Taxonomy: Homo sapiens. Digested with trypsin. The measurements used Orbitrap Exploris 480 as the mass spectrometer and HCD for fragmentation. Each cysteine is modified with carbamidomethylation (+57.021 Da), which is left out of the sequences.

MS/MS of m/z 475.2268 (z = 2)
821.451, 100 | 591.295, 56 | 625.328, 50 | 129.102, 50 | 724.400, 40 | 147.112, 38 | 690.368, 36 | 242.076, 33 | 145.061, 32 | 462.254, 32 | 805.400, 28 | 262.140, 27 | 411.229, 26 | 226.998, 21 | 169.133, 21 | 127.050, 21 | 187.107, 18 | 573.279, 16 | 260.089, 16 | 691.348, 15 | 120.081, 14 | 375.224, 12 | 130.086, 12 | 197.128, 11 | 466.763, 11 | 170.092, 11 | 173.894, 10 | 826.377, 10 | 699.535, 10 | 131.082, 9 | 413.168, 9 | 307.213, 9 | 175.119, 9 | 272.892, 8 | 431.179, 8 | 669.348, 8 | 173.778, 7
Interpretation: GSDVESLDK, probability 0.99
Modified residues: none | Formula: C38H64N10O18 | Calculated mass: 948.4400 Da | Precursor mass error: -1.0 ppm | Share of listed intensity explained: 49% | Protein match: ATP-dependent zinc metalloprotease YME1L1 (YME1L1, Q96TA2) | Protein positions: 245-253 | Taxon: Homo sapiens | Order not fixed by the main ion series: G1-S2
Fragment ions:
127.05	b2-H2O
129.10	y1-H2O
130.09	y1-NH3
145.06	b2
147.11	y1
242.08	b3-H2O
260.09	b3
262.14	y2
375.22	y3
431.18	int. SDVE
462.25	y4
573.28	y5-H2O
591.30	y5
690.37	y6
805.40	y7